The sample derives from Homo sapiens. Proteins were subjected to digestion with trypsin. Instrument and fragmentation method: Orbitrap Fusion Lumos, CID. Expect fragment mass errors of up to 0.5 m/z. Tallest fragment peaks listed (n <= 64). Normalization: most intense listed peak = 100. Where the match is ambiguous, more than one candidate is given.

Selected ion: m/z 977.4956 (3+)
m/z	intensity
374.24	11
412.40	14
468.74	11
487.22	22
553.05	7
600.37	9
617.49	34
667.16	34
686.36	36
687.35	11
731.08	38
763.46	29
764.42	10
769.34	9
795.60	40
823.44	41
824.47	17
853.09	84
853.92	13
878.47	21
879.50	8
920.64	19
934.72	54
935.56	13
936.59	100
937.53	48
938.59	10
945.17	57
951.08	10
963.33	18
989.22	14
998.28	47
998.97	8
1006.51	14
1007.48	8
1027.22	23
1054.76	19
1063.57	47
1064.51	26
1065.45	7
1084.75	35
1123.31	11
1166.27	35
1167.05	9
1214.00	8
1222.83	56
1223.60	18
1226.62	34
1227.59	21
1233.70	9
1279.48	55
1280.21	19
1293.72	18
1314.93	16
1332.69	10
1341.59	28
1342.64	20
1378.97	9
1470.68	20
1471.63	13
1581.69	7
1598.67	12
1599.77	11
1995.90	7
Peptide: (tmt)-DILDHLPAEVQEDYGQDYILAQR, probability 99%
Molecular formula: C127[13C]4H201N32[15N]O43; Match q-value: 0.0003; Species: Homo sapiens; Measured neutral mass: 2929.465 Da; Order not shown by the fragments: I2-D4, P7-A8
Annotation:
y3 374.24
b5++ 412.40
b6++ 468.74
y4 487.22
b8++ 553.05
y5 600.37
b9++ 617.49
b10++ 667.16
b4 686.36
b4 isotope 687.35
b11++ 731.08
y6 763.46
y6 isotope 764.42
b12++ 795.60
b5 823.44
b5 isotope 824.47
b13++ 853.09
y7 878.47
y7 isotope 879.50
b14++ 934.72
b6 936.59
b6 isotope 937.53
b15++ 963.33
y17-H2O++ 989.22
y17++ 998.28
y8 1006.51
y8 isotope 1007.48
b16++ 1027.22
y18++ 1054.76
y9 1063.57
y9 isotope 1064.51
b17++ 1084.75
y19++ 1123.31
b18++ 1166.27
b19++ 1222.83
y10 1226.62
y10 isotope 1227.59
b9 1233.70
b20++ 1279.48
y22++ 1293.72
b21++ 1314.93
b10 1332.69
y11 1341.59
y11 isotope 1342.64
b22++ 1378.97
y12 1470.68
y12 isotope 1471.63
y13-NH3 1581.69
y13 1598.67
y13 isotope 1599.77